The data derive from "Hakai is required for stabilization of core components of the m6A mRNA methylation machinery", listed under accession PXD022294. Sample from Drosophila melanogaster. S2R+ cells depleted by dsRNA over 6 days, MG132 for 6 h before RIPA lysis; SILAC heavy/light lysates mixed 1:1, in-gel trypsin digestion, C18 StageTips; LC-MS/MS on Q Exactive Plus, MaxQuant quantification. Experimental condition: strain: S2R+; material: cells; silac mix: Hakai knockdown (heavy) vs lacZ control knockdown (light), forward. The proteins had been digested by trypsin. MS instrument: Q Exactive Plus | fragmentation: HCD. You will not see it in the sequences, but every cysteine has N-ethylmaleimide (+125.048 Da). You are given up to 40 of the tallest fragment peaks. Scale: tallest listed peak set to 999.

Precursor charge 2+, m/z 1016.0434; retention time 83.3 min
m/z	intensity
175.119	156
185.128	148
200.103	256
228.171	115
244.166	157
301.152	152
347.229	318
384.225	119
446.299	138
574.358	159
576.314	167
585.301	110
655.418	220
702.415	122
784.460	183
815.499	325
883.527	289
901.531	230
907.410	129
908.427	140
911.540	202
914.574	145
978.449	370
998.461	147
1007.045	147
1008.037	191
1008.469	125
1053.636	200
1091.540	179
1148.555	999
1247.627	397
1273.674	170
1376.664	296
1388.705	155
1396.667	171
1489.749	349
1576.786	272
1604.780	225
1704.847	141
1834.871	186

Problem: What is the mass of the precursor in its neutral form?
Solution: Evaluating 2 × (m/z − 1.00728) gives 2030.072 Da.

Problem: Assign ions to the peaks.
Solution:
y1	175.119
y6	576.314
y9	907.410
y10	978.449
y11	1091.540
y12	1148.555
y13	1247.627
y14	1376.664
y15	1489.749
y16	1576.786
y17	1704.847
b2	228.171
b6	655.418
b7	784.460
b8	883.527
b10	1053.636
p-H2O²⁺	1007.045
internal IA	185.128
internal ASAA	301.152

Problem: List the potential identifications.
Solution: VKVQSLEVGIAESDASAATR
Assignment confidence: firm

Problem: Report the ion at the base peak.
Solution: The ion y12 gives the peak at m/z 1148.555; it corresponds to the last 12 residues (GIAESDASAATR), charge 1+.

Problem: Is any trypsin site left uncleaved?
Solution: Yes, 1; the enzyme did not cut after K2.

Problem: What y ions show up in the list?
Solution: y1, y6, y9, y10, y11, y12, y13, y14, y15, y16 and y17.

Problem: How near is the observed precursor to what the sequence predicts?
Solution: The calculated m/z equals 1016.0395; accordingly, the error equals +3.9 ppm.